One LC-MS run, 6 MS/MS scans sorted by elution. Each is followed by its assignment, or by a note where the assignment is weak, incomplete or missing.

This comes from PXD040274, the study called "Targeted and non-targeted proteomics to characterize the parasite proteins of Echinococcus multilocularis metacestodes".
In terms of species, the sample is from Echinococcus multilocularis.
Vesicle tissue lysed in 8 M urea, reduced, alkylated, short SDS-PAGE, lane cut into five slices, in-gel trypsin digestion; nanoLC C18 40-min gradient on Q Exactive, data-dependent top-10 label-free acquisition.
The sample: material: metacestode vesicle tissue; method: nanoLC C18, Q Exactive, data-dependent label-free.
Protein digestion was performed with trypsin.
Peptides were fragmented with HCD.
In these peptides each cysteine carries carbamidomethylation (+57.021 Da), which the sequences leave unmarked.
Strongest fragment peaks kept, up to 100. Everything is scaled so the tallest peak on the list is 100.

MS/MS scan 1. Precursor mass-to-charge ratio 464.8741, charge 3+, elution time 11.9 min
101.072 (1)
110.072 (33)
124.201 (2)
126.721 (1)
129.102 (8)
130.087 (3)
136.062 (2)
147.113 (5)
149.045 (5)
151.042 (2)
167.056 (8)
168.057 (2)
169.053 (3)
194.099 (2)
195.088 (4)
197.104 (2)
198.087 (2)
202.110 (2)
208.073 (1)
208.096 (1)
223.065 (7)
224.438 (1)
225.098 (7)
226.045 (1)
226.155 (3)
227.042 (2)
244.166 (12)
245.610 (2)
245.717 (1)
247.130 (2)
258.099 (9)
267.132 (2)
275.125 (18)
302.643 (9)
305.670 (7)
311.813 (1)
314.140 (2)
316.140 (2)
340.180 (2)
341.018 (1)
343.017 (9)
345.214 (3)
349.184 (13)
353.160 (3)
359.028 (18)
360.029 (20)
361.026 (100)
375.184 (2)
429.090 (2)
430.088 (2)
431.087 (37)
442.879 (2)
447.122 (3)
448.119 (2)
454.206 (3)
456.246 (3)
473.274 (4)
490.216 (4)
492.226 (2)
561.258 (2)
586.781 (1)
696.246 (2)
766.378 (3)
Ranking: not identified
Observed mass: 1391.600 Da

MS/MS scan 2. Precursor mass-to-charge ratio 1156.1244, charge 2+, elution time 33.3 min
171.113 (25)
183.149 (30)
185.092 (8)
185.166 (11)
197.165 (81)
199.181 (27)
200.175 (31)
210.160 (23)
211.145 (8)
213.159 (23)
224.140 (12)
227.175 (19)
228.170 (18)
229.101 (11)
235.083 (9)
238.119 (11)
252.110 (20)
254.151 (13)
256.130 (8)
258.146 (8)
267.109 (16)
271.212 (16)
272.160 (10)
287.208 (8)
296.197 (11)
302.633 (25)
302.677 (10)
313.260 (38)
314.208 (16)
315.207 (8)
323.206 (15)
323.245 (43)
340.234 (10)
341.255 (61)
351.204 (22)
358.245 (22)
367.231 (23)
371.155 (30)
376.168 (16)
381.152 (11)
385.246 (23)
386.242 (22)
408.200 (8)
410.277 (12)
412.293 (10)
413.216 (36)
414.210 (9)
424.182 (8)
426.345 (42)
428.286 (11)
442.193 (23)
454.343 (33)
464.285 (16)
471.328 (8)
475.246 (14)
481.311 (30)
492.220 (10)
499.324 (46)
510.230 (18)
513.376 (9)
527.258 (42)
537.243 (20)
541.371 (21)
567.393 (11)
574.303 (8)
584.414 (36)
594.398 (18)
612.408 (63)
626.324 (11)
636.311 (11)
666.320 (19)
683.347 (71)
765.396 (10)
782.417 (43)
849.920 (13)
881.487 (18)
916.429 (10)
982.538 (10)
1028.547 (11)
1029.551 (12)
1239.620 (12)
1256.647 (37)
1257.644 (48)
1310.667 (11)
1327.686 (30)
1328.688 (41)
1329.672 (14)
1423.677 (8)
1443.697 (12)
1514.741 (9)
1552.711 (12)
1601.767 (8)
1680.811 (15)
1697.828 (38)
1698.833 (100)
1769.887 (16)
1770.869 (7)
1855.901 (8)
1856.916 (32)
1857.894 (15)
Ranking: no confident match
Observed mass: 2310.234 Da
A peptide near this m/z would explain some peaks: KVIISAPSADAPMFVVGVNHEK, 2+, precursor 1155.12. Ions: 228.170 [b2], 341.255 [b3], 413.216 [y3], 527.258 [y4], 541.371 [b5], 612.408 [b6], 626.324 [y5], 683.347 [y6], 782.417 [y7], 881.487 [y8], 1028.547 [y9], 1256.647 [y11], 1327.686 [y12], 1697.828 [y16], 1855.901 [y18]

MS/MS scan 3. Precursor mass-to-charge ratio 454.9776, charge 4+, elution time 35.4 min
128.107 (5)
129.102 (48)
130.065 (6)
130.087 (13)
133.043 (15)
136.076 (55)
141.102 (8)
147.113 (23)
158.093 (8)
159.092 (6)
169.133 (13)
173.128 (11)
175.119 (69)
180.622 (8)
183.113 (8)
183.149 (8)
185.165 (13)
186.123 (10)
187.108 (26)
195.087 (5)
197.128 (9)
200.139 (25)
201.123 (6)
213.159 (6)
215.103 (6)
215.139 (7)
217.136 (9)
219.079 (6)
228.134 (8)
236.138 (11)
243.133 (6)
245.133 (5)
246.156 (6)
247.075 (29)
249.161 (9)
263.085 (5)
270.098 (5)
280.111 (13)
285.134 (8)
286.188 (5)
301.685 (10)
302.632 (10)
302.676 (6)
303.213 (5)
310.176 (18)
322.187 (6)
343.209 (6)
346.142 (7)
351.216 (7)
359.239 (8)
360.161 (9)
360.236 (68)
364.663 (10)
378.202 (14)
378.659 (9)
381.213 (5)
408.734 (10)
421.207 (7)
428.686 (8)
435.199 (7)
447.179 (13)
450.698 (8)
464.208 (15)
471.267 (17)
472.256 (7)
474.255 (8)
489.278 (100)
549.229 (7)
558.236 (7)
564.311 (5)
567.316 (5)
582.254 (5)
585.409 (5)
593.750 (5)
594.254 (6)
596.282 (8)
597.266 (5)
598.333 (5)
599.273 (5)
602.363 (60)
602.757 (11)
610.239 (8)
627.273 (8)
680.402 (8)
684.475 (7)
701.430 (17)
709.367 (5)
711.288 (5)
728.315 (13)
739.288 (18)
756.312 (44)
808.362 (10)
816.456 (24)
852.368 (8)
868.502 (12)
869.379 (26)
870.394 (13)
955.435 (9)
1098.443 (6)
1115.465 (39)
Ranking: unknown
Observed mass: 1815.881 Da

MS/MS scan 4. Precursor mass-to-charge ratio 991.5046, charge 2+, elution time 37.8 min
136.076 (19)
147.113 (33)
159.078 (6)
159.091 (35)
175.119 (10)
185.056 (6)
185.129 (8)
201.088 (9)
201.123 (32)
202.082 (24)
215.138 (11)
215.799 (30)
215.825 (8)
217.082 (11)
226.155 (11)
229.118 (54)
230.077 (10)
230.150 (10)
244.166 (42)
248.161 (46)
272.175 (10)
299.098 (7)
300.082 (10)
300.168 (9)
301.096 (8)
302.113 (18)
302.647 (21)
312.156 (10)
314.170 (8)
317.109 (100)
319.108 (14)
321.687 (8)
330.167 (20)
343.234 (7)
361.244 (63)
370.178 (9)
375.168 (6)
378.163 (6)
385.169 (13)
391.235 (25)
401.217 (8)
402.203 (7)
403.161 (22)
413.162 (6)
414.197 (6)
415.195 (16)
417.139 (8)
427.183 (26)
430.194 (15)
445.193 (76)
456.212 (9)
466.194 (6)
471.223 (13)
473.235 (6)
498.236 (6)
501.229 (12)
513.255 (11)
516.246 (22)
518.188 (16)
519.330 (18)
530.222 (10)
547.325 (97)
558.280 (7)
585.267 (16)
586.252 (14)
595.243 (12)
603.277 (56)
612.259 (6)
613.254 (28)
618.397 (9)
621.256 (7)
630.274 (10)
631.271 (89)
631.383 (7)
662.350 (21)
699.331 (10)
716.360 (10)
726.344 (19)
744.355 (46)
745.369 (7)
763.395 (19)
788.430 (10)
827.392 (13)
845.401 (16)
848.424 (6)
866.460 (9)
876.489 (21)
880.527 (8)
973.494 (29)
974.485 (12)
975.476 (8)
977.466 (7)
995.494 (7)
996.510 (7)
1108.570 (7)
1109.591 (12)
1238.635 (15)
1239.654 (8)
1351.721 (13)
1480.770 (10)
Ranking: unidentified
Observed mass: 1980.995 Da

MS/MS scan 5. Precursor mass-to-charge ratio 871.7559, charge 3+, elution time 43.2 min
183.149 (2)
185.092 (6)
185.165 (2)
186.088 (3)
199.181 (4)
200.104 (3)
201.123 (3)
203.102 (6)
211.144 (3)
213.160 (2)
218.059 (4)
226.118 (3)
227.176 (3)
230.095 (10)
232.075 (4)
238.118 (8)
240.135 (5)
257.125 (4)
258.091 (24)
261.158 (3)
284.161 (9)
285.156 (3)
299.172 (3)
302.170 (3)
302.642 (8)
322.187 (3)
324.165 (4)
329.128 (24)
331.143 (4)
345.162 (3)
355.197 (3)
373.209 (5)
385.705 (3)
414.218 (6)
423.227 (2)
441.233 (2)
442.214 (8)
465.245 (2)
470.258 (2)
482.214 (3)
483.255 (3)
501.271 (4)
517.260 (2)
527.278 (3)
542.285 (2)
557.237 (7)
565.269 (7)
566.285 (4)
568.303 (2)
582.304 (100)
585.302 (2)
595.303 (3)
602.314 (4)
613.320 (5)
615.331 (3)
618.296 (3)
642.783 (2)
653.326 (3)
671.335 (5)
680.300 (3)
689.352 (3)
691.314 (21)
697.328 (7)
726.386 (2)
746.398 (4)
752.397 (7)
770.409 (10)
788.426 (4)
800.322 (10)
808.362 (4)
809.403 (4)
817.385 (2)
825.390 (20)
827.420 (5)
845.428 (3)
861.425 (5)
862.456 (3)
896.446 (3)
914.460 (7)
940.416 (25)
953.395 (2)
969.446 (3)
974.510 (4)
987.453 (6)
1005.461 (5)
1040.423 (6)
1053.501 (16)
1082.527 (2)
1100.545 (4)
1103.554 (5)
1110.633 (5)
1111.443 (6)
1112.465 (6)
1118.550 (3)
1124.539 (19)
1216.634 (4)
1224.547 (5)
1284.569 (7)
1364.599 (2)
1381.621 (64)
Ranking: unknown
Observed mass: 2612.246 Da

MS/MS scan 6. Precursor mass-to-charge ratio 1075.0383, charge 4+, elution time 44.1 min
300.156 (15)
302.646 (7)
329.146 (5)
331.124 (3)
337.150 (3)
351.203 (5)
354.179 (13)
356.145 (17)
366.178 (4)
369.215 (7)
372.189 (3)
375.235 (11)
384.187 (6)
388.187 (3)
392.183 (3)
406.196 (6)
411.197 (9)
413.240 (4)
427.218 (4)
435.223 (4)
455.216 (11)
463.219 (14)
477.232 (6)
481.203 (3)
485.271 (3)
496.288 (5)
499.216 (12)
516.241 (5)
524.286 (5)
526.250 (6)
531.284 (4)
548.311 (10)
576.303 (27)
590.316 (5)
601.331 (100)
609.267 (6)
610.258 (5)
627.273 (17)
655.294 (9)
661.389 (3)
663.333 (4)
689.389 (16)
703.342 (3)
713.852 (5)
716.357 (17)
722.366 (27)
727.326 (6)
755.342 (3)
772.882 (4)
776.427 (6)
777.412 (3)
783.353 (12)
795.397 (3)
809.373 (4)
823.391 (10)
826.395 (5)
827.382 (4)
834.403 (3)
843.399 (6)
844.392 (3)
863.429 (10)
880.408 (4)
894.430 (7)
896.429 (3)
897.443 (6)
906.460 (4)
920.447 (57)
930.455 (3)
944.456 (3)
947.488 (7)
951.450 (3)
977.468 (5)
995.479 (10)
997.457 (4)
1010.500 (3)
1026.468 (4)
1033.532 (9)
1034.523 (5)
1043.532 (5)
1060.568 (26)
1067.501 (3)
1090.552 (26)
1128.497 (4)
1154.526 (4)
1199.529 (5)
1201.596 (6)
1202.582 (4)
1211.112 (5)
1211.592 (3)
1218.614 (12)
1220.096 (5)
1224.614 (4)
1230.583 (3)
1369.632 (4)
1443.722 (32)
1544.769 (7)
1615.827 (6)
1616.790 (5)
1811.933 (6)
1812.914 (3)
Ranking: no reliable match
Observed mass: 4296.124 Da